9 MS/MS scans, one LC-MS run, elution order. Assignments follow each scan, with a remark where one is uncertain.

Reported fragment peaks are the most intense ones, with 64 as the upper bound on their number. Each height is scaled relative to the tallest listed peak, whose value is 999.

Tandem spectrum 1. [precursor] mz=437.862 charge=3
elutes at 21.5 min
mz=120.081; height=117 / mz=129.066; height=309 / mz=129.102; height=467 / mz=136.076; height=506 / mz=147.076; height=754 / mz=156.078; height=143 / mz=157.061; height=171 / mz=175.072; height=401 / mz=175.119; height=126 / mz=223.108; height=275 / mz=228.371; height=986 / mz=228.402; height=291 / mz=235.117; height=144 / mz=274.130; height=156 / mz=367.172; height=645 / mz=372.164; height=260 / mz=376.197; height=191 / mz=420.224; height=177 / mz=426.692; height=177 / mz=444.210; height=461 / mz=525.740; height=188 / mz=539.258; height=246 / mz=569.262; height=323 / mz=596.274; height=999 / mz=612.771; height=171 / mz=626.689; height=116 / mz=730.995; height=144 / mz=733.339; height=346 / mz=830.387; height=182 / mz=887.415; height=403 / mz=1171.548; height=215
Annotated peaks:
175.119	y1 +R
376.197	y4 +GSG
539.258	y5 +Y
596.274	y6 +G
733.339	y7 +H
367.172	y7++
830.387	y8 +P
887.415	y9 +G
444.210	y9++
525.740	y10++ +Y
569.262	y11++ +S
612.771	y12++ +S
175.072	b2 +SS
157.061	b2-H2O
147.076	a2
235.117	int(PH)
136.076	Imm-Y
Top candidate: SSSYGPHGYGSGR, confident
Modifications: none; Bond coverage: 10 of 12; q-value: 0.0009

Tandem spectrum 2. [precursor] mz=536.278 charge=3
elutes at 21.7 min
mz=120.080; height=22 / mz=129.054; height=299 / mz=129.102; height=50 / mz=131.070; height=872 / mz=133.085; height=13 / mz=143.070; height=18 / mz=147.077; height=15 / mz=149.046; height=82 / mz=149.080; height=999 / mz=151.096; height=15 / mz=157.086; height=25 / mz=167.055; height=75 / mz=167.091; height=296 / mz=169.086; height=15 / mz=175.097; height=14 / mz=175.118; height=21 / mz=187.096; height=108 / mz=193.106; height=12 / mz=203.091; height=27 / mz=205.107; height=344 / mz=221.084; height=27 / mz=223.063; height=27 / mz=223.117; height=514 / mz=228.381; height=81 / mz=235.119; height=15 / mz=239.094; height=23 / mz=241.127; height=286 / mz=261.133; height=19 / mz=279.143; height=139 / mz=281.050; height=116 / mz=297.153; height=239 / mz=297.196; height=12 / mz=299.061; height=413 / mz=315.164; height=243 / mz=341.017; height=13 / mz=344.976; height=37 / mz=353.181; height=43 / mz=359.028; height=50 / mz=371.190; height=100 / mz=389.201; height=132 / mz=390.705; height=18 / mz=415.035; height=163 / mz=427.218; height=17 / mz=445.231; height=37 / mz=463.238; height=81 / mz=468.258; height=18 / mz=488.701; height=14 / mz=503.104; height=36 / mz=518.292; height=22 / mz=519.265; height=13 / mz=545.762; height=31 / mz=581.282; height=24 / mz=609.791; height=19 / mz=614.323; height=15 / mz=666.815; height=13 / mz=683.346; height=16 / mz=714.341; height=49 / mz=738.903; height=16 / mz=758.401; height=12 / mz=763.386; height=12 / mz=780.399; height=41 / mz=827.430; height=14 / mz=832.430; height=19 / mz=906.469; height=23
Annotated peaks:
468.258	y4
683.346	y6 +NT
780.399	y7 +P
390.705	y7++
714.341	b6
827.430	b7 +L
129.102	y1-H2O
906.469	b8-H2O
Top candidate: KVQDQDLPNTPHSK, tentative

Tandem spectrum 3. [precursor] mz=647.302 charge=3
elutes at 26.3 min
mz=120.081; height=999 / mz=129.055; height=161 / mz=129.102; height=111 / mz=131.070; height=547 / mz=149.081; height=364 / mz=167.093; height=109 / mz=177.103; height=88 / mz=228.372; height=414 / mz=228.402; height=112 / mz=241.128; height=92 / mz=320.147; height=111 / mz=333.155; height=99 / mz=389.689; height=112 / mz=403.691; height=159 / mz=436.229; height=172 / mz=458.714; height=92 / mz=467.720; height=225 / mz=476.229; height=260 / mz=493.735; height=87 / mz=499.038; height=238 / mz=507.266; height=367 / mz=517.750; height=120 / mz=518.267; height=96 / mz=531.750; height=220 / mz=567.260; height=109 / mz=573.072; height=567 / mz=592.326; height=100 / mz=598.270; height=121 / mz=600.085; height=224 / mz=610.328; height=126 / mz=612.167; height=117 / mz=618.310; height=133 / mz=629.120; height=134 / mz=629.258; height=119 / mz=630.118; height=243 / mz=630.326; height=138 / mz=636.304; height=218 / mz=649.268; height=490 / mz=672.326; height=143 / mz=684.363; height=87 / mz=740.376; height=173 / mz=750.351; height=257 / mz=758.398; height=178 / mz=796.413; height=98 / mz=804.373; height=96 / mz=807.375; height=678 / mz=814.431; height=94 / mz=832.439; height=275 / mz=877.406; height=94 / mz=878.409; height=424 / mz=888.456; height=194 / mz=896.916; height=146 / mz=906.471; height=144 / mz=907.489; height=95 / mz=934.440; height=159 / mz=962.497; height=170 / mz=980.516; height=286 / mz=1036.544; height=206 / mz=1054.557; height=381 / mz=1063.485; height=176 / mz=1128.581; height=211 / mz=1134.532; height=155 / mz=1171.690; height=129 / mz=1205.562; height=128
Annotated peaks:
436.229	y4
507.266	y5 +A
636.304	y6 +E
750.351	y7 +N
807.375	y8 +G
878.409	y9 +A
1063.485	y11 +GQ
1134.532	y12 +A
1205.562	y13 +A
804.373	y17++
896.916	y19++ +GQ
333.155	b3 +FGQ
598.270	b6 +GAH
403.691	b8++ +HA
877.406	b9 +A
934.440	b10 +G
467.720	b10++
531.750	b11++ +Q
567.260	b12++ +A
618.310	y6-H2O
458.714	b10-H2O++
177.103	a2
120.081	Imm-F
Top candidate: FGQGAHHAAGQAGNEAGRFG, confident
Modifications: none; Bond coverage: 13 of 19; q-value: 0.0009

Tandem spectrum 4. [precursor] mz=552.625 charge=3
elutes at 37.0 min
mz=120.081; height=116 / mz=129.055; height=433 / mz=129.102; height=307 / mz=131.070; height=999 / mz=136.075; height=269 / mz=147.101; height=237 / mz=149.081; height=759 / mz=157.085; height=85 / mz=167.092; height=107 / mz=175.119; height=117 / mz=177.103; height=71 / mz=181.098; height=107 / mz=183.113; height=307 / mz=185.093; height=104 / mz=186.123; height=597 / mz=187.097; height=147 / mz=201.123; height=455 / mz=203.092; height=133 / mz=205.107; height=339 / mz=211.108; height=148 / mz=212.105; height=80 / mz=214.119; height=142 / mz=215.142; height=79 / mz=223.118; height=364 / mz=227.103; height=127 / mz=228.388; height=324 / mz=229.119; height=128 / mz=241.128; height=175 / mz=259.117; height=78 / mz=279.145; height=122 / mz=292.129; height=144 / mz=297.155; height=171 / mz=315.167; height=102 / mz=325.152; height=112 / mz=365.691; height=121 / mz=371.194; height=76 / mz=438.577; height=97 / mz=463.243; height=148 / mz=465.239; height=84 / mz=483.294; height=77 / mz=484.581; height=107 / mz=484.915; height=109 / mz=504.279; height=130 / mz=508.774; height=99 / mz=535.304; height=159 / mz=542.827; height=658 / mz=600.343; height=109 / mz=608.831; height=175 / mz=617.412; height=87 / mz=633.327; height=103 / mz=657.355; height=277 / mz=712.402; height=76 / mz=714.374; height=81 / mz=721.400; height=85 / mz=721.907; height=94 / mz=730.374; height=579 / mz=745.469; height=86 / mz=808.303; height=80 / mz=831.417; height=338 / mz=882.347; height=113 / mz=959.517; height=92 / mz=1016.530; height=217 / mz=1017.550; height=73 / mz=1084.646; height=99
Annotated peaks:
175.119	y1 +R
504.279	y4 +EVT
633.327	y5 +E
730.374	y6 +P
365.691	y6++
831.417	y7 +T
959.517	y8 +K
1016.530	y9 +G
508.774	y9++
608.831	y11++ +SL
657.355	y12++ +P
438.577	y12+++
714.374	y13++ +N
229.119	b2 +EV
211.108	b2-H2O
325.152	b3-H2O
201.123	a2
315.167	a3
483.294	int(PSLGK)
Top candidate: EVNPSLGKTPEEVTR, confident
Modifications: none; Bond coverage: 10 of 14; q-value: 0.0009

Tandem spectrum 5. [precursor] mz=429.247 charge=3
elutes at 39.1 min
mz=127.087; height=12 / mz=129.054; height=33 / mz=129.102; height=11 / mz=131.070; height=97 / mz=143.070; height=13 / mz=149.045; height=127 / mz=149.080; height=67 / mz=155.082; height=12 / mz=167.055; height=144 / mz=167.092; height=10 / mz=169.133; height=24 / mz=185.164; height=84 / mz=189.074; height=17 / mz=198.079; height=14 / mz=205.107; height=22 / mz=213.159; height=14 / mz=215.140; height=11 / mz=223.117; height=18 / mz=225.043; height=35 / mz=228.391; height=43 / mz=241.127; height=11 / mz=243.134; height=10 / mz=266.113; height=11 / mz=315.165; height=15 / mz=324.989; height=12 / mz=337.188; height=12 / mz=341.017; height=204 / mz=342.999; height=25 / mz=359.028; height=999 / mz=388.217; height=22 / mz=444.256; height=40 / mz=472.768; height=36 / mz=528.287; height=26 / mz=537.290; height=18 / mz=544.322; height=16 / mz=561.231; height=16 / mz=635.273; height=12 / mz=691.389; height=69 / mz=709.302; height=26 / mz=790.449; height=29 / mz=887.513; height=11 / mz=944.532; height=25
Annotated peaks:
388.217	y4
544.322	y5 +R
691.389	y6 +F
790.449	y7 +V
887.513	y8 +P
444.256	y8++
944.532	y9 +G
472.768	y9++
537.290	y10++ +E
213.159	b2 +VI
129.102	y1-H2O
337.188	y6-H2O++
528.287	y10-H2O++
185.164	a2
Top candidate: VIEGPVFRPGSK, confident
Modifications: none; Bond coverage: 7 of 11; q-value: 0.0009

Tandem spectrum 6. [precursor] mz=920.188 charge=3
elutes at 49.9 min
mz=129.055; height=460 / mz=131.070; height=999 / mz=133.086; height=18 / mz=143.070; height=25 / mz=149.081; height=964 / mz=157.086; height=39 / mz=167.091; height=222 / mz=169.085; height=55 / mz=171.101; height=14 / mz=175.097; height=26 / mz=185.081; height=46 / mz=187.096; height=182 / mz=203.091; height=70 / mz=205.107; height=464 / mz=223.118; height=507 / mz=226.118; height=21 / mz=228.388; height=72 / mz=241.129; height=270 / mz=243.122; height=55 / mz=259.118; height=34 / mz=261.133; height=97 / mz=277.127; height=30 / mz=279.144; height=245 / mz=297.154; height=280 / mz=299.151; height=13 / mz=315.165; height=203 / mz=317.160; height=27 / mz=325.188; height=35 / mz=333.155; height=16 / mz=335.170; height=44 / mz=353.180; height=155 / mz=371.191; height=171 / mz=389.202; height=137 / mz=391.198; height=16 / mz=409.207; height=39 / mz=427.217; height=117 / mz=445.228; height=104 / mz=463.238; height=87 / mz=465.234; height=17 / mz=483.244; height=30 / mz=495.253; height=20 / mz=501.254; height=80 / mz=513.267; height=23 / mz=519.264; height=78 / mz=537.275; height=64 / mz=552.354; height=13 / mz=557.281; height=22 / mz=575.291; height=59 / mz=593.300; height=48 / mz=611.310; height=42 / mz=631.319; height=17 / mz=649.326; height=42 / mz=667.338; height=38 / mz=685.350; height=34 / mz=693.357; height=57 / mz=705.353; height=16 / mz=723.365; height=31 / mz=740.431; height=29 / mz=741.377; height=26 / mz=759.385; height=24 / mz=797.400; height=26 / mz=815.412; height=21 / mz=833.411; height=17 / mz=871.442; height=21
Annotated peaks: none made
Top candidate: no confident match

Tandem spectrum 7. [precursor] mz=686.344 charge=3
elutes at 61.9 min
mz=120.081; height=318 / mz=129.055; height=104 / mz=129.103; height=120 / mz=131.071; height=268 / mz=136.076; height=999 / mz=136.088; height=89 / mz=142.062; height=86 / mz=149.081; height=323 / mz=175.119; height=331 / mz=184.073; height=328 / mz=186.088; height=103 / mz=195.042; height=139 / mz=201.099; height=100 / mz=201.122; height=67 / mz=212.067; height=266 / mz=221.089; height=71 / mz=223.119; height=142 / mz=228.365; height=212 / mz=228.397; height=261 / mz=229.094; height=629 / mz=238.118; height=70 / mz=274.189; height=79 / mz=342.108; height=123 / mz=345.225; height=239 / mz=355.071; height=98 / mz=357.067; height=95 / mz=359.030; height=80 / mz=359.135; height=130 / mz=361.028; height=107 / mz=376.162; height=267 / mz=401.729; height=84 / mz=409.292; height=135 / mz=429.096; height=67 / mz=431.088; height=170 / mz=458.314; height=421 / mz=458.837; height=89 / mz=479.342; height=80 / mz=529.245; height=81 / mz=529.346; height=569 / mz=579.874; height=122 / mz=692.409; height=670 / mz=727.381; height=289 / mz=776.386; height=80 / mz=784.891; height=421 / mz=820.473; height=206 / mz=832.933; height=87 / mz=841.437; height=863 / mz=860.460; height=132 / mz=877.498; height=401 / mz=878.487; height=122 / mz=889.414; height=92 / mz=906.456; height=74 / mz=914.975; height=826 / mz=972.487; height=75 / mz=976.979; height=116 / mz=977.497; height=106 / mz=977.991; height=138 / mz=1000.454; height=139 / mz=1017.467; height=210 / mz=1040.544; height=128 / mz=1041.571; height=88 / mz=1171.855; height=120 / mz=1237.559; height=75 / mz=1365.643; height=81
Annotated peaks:
175.119	y1 +R
274.189	y2 +V
345.225	y3 +A
458.314	y4 +L
529.346	y5 +A
692.409	y6 +Y
820.473	y7 +Q
877.498	y8 +G
1040.544	y9 +Y
727.381	y12++ +REQ
784.891	y13++ +D
841.437	y14++ +L
914.975	y15++ +F
229.094	b2 +NN
376.162	b3 +F
889.414	b7
1017.467	b8 +Q
1237.559	b10 +YG
1365.643	b11 +Q
860.460	y8-NH3
776.386	y13-NH3++
832.933	y14-NH3++
906.456	y15-NH3++
212.067	b2-NH3
359.135	b3-NH3
1000.454	b8-NH3
201.099	a2
186.088	int(GQ)
120.081	Imm-F
136.076	Imm-Y
Top candidate: NNFLDREQYGQYALAVR, confident
Modifications: none; Bond coverage: 14 of 16; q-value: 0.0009

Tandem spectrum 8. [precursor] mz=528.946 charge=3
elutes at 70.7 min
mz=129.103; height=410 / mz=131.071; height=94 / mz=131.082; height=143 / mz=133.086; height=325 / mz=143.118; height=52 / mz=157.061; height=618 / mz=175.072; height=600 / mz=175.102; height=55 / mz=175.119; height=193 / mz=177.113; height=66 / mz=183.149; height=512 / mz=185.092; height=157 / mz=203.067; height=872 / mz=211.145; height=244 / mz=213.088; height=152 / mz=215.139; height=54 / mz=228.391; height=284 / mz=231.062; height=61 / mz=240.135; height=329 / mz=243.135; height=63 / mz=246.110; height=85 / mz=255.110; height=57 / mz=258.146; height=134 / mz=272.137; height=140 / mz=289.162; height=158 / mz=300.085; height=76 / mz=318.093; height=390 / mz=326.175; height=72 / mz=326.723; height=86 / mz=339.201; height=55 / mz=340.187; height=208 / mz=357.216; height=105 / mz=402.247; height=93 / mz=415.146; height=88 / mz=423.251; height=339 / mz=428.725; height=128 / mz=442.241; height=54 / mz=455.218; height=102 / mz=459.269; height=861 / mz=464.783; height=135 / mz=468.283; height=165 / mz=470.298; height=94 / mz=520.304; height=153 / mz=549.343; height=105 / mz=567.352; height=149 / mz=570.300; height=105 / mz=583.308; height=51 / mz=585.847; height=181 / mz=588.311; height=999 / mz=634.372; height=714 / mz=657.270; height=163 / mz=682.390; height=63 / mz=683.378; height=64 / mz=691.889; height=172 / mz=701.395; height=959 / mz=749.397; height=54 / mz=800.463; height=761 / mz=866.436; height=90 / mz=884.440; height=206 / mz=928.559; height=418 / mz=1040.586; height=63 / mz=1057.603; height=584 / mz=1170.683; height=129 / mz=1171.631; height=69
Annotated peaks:
175.119	y1 +R
289.162	y2 +N
402.247	y3 +I
459.269	y4 +G
588.311	y5 +E
701.395	y6 +I
800.463	y7 +V
928.559	y8 +K
464.783	y8++
1057.603	y9 +E
1170.683	y10 +I
585.847	y10++
634.372	y11++ +P
423.251	y11+++
691.889	y12++ +D
749.397	y13++ +D
203.067	b2 +SD
318.093	b3 +D
415.146	b4 +P
657.270	b6 +IE
884.440	b8 +KV
272.137	y2-NH3
442.241	y4-NH3
570.300	y5-H2O
683.378	y6-H2O
520.304	y9-H2O++
300.085	b3-H2O
175.072	a2
183.149	int(PI-CO)
185.092	int(DP-CO)
211.145	int(PI)
213.088	int(DP)
215.139	int(IE-CO)
231.062	int(DD)
240.135	int(EK-H2O)
243.135	int(IE)
258.146	int(EK)
339.201	int(EKV-H2O)
340.187	int(PIE)
357.216	int(EKV)
455.218	int(DPIE)
468.283	int(PIEK)
470.298	int(IEKV)
567.352	int(PIEKV)
Top candidate: SDDPIEKVIEGINR, confident
Modifications: none; Bond coverage: 13 of 13; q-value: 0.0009

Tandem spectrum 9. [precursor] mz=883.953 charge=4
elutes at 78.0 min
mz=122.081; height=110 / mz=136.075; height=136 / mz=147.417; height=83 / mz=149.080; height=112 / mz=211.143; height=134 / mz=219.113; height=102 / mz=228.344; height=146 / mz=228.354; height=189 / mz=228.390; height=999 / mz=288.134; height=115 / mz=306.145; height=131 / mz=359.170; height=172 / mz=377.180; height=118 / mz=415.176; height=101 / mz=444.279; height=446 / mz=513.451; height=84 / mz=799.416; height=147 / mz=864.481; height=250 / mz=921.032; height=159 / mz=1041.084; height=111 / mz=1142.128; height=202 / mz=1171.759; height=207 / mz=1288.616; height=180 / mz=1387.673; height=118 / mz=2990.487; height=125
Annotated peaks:
864.481	y17++
921.032	y18++ +L
1142.128	y22++
219.113	b2 +AF
306.145	b3 +S
377.180	b4 +A
1041.084	y20-NH3++
288.134	b3-H2O
359.170	b4-H2O
Top candidate: AFSAVDTDGN[Deamidated]GTINAQELGAALKATGKNLSEAQLR, tentative

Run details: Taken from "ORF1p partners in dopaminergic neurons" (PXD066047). The study's record names Homo sapiens and Mus musculus. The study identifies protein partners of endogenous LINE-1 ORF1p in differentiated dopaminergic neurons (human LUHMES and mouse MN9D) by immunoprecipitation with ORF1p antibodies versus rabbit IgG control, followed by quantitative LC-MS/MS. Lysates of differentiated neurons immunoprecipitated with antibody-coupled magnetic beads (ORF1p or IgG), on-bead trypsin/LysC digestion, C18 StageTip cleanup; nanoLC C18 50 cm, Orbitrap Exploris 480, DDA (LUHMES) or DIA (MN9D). Proteins were subjected to digestion with trypsin. The mass spectrometer used was Orbitrap Exploris 480, with HCD as the fragmentation method.